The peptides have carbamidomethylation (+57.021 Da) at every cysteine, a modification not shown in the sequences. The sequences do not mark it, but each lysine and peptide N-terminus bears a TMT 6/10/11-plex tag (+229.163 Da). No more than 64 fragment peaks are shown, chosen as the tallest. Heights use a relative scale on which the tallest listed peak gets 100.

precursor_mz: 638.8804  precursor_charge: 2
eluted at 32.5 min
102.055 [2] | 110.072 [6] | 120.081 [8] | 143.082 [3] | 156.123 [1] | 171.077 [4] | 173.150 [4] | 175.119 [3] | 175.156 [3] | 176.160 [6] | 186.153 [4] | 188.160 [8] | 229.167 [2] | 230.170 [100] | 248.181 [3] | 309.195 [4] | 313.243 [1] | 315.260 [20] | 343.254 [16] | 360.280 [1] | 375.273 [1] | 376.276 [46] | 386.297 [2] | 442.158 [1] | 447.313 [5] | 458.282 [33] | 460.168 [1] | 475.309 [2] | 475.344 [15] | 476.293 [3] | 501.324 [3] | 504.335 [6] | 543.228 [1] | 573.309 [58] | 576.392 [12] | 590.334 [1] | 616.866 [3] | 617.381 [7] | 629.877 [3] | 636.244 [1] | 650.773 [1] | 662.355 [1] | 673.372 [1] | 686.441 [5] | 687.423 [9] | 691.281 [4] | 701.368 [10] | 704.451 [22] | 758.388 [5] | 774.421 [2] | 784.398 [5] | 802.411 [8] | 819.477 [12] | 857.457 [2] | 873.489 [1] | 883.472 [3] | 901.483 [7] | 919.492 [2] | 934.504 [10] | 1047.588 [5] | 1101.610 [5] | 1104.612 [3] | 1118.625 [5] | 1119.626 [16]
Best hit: IDDQTVK
Assignment confidence: 99%
PTMs: only the fixed ones
Formula: C50[13C]8H99N11[15N]2O18
Calculated mass: 1275.7440 Da
Precursor error: +1.7 ppm
Share of listed intensity explained: 73%
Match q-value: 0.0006
Source protein: Ubiquitin carboxyl-terminal hydrolase 10 (Usp10, P52479)
Protein's organism: Mus musculus
Observed mass: 1275.746 Da
Peak identities:
m/z 376.28: y1+
m/z 475.34: y2+
m/z 576.39: y3+
m/z 704.45: y4+
m/z 819.48: y5+
m/z 934.50: y6+
m/z 343.25: b1+
m/z 458.28: b2+
m/z 573.31: b3+
m/z 701.37: b4+
m/z 802.41: b5+
m/z 901.48: b6+
m/z 686.44: y4-H2O+
m/z 687.42: y4-NH3+
m/z 784.40: b5-H2O+
m/z 883.47: b6-H2O+
m/z 315.26: a1+
m/z 673.37: a4+
m/z 774.42: a5+
m/z 873.49: a6+
m/z 629.88: precursor-H2O++
m/z 460.17: int. DDQT
m/z 230.17: tag ion

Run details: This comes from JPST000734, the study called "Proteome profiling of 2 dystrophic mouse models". Sample: Mus musculus. Experimental condition: strain: C57BL/6 background; material: tibialis anterior muscle; health: mixed: healthy and Duchenne muscular dystrophy models; time: 16 weeks of age; multiplexed genotypes: wild type, mdx, mdx52 (3 mice each); fraction: IEF fraction 24. Enzyme: trypsin. Spectra from Q Exactive, fragmentation method HCD.